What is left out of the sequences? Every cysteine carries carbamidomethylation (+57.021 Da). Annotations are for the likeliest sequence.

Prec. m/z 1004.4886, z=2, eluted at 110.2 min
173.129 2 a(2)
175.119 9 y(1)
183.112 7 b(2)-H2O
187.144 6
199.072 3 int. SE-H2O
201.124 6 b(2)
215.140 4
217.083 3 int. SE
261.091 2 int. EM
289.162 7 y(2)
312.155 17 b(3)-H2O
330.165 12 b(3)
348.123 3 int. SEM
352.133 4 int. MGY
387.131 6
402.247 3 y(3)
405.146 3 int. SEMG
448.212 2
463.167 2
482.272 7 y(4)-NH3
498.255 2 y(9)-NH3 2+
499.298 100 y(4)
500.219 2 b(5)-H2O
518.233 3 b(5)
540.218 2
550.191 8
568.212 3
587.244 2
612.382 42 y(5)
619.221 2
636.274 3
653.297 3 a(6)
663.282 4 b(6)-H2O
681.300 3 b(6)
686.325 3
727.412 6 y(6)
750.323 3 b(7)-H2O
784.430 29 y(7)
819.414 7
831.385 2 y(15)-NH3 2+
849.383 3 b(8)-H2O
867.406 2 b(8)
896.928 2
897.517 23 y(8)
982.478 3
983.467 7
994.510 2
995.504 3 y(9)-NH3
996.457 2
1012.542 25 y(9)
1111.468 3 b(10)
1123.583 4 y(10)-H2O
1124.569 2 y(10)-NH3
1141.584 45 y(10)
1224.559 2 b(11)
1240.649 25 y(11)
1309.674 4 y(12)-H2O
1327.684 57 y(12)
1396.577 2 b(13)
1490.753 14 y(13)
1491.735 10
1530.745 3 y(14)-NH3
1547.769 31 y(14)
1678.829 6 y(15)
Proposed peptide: LSEMGYSVEDLGDIPINR (confidence 0.99)
PTMs: none; Elemental formula: C86H138N22O31S; Calculated monoisotopic mass: 2006.9619 Da; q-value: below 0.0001; Protein match: Arginase (BATR1942_18215, A0ABM5M2T5); Position in protein: 37-54; Residues the ladder does not order: L1-S2

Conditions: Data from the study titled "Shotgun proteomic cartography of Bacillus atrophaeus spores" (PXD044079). Sample species: Bacillus atrophaeus ATCC 9372. Recorded for this sample: strain: ATCC 9372; material: spores; extract: SDS-PAGE single band, trypsin digest. Proteins were digested with trypsin. Instrument: Q Exactive HF.